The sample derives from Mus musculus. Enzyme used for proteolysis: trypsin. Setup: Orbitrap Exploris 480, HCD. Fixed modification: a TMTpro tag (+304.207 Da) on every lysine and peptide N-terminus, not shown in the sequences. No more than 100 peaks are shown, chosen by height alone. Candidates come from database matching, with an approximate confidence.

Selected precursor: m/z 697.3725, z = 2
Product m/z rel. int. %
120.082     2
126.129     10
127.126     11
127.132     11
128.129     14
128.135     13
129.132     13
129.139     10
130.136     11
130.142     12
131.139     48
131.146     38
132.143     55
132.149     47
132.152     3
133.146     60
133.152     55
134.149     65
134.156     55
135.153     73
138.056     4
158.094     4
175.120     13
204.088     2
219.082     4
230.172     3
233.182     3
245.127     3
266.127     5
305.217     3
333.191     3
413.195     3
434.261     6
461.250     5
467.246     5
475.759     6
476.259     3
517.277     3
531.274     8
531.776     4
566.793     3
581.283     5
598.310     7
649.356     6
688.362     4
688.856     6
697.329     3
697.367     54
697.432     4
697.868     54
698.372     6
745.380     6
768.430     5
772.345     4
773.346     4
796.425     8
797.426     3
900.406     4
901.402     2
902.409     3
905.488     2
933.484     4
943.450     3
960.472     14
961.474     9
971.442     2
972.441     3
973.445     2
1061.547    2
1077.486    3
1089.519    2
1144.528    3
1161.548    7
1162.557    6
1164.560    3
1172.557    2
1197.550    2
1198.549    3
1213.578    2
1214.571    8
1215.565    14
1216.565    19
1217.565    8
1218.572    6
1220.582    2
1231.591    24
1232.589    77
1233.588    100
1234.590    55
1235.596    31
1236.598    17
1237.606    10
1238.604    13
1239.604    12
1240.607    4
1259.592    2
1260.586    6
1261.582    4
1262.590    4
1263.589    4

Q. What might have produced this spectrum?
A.
- ESQFHQASR (90%)

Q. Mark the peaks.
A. F immonium (120.082), reporter ion (126.129), reporter ion (127.126), reporter ion (127.132), reporter ion (128.129), reporter ion (128.135), reporter ion (129.132), reporter ion (129.139), reporter ion (130.136), reporter ion (130.142), reporter ion (131.139), reporter ion (131.146), reporter ion (132.143), reporter ion (132.149), reporter ion (132.152), reporter ion (133.146), reporter ion (133.152), reporter ion (134.149), reporter ion (134.156), reporter ion (135.153), y1-NH3 (158.094), y1 (175.120), y2-NH3 (245.127), cleaved tag (305.217), y3 (333.191), int QFH (413.195), b1 (434.261), y4 (461.250), b5^2 (467.246), b6^2 (531.274), b6^2 isotope (531.776), b7^2 (566.793), y5-NH3 (581.283), y5 (598.310), b3 (649.356), prec-H2O^2 (688.362), prec-NH3^2 (688.856), prec^2 (697.367), prec^2 isotope (697.868), prec^2 2nd isotope (698.372), y6 (745.380), a4 (768.430), b4 (796.425), b4 isotope (797.426), a5 (905.488), b5 (933.484), y8-NH3 (943.450), y8 (960.472), y8 isotope (961.474), b6 (1061.547)

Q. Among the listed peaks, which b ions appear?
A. b1, b3, b4, b5, b6 and b7.